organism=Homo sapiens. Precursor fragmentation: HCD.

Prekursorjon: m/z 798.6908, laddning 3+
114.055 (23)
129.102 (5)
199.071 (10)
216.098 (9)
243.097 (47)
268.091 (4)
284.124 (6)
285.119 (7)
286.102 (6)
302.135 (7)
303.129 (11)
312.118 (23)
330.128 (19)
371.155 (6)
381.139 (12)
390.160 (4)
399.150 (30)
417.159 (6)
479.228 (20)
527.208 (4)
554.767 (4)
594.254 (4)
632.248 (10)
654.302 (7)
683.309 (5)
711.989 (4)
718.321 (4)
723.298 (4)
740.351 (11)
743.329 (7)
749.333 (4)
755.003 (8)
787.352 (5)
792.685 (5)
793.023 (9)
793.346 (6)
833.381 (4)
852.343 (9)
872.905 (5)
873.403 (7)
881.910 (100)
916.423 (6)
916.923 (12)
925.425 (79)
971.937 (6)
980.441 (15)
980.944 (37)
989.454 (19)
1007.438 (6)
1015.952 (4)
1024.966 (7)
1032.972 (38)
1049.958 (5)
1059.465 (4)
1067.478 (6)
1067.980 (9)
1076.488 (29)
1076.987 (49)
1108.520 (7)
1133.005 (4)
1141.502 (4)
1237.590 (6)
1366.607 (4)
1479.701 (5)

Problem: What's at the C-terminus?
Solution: Lysine, K.

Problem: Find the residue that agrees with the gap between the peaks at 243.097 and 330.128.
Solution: The match is serine (S): gap 87.031, residue mass 87.032.

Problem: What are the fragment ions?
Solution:
114.055: b1
129.102: y1-H2O
216.098: SQ internal
243.097: b2
284.124: PAD internal
285.119: SSQ-H2O internal
302.135: a3
303.129: SSQ internal
312.118: b3-H2O
330.128: b3
371.155: SPAD internal
390.160: SSQS internal
399.150: b4-H2O
417.159: b4
479.228: y4
527.208: b5-H2O
554.767: y9++
594.254: y5
632.248: b6
723.298: y6
740.351: y12++
792.685: prec-H2O+++
793.023: prec-NH3+++
833.381: y14++
852.343: y7
872.905: y15-H2O++
873.403: y15-NH3++
881.910: y15++
916.423: y16-H2O++
916.923: y16-NH3++
925.425: y16++
980.441: y8
980.944: y17-NH3++
989.454: y17++
1032.972: y18++
1049.958: b19-H2O++
1067.478: y19-H2O++
1067.980: y19-NH3++
1076.488: y19++
1076.987: y19++ 13C
1108.520: y9
1366.607: y11
1479.701: y12

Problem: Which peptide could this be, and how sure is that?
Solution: [Acetyl]-AESSQSPADLEEKKEEDSNMK 99%

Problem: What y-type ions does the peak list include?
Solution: y4, y5, y6, y7, y8, y9, y11, y12, y14, y15, y16, y17, y18 and y19.

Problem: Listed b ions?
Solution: b1, b2, b3, b4 and b6.

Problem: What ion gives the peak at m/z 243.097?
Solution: The peak at m/z 243.097 comes from b2, that is, the first 2 residues (AE), charge 1+.